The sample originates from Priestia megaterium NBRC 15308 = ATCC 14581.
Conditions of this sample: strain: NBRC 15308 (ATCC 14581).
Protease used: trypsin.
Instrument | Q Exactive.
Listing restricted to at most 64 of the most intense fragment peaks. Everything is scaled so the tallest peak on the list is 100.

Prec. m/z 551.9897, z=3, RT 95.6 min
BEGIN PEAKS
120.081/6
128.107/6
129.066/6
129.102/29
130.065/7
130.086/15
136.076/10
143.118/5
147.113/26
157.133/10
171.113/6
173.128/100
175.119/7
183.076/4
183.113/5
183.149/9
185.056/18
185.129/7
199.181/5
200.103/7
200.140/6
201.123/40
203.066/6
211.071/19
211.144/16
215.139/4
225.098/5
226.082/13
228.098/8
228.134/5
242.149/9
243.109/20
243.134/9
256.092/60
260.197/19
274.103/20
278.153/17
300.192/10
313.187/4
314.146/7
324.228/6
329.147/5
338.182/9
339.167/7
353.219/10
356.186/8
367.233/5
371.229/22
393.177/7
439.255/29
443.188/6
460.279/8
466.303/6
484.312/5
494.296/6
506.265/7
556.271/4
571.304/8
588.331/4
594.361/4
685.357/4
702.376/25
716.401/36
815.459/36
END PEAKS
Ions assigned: y_1-H2O 129.102, y_1-NH3 130.086, VA-CO internal 143.118, y_1 147.113, AL-CO internal 157.133, VA internal 171.113, a_2 173.128, b_2-H2O 183.113, AL internal 185.129, QA internal 200.103, NI-CO internal 200.140, b_2 201.123, EI-CO internal 215.139, NI internal 228.134, LQ internal 242.149, QN internal 243.109, EI internal 243.134, y_2 260.197, b_3 300.192, ALQ internal 313.187, NQA internal 314.146, QAE internal 329.147, b_4-H2O 353.219, b_4 371.229, NQAE internal 443.188, y_4 460.279, b_5-H2O 466.303, b_5 484.312, y_5-NH3 571.304, y_5 588.331, b_6-H2O 594.361, y_6-NH3 685.357, y_6 702.376, y_7 815.459
Matches:
1. TVVALQNILNQAEIK (prob. 99%)
Modifications: none | Molecular formula: C73H128N20O23 | Calculated mass: 1652.9461 Da | Precursor mass error: +0.7 ppm | Matched intensity: 57% | Backbone bonds with an ion: 10 of 14 | Protein match: PTS system, Lactose/Cellobiose specific IIB subunit (BG04_3312, A0A0B6AGI5) | Protein's organism: Priestia megaterium | Precursor neutral mass: 1652.947 Da | Stretches of unproven order: T1-V2, Q6-I8, A12-E13